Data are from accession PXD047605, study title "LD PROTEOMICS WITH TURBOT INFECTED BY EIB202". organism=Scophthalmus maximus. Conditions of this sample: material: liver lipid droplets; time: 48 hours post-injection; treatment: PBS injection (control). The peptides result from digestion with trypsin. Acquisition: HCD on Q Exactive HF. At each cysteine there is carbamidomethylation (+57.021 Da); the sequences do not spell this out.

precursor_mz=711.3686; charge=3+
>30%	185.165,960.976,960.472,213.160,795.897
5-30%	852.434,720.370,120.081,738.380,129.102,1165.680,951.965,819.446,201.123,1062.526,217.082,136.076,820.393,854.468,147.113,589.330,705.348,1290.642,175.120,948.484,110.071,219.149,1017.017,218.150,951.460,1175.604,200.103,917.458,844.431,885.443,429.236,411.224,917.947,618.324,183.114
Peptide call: VISELN(deam)GKDINEVMNSGLAK (99%)
Molecular formula: C90H154N24O33S
Precursor error: +0.4 ppm
Cleavages seen: 14 of 19
Residues the ladder does not order: S3-E4, G7-K8, N15-L18
Identified fragments: y1-H2O at 129.10, y1 at 147.11, a2 at 185.17, y2-NH3 at 201.12, b2 at 213.16, internal SE at 217.08, y2 at 218.15, b4-H2O at 411.22, b4 at 429.24, y6 at 589.33, y7 at 720.37, y14++ at 738.38, y15++ at 795.90, y8 at 819.45, y16++ at 852.43, y9 at 948.48, y18-H2O++ at 951.46, y18-NH3++ at 951.97, y18++ at 960.47, y18++ 13C at 960.98, y19++ at 1017.02, y10 at 1062.53, y11 at 1175.60, y12 at 1290.64